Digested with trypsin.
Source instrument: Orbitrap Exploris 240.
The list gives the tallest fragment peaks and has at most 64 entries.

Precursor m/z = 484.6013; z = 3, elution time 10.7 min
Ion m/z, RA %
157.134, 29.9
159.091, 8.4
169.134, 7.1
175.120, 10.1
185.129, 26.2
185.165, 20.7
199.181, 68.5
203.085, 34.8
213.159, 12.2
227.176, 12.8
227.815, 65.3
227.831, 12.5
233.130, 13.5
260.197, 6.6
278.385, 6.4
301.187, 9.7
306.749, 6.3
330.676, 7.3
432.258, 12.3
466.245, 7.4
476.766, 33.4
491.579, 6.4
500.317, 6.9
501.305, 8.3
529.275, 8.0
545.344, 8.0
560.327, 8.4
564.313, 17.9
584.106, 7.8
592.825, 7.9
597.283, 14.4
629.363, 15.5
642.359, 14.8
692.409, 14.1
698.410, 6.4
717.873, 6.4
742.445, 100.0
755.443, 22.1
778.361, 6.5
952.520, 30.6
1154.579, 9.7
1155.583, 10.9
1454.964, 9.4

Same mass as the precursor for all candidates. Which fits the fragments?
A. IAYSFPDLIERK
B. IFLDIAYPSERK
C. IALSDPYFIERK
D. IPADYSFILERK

C, peptide IALSDPYFIERK. Looking at matched b and y ions, we get 3 for A, 1 for B, 7 for C and 2 for D.

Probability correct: 99%
Fragment annotation: 157.134 (a_2); 185.129 (b_2); 432.258 (y_3); 476.766 (y_7++); 545.344 (y_4); 692.409 (y_5); 952.520 (y_7); 1154.579 (y_9); 1155.583 (y_9 isotope)
Probable co-eluting peptide: LILQSLGPK (2+, m/z 484.81): 227.176 (b_2); 301.187 (y_3); 501.305 (y_5); 629.363 (y_6); 742.445 (y_7)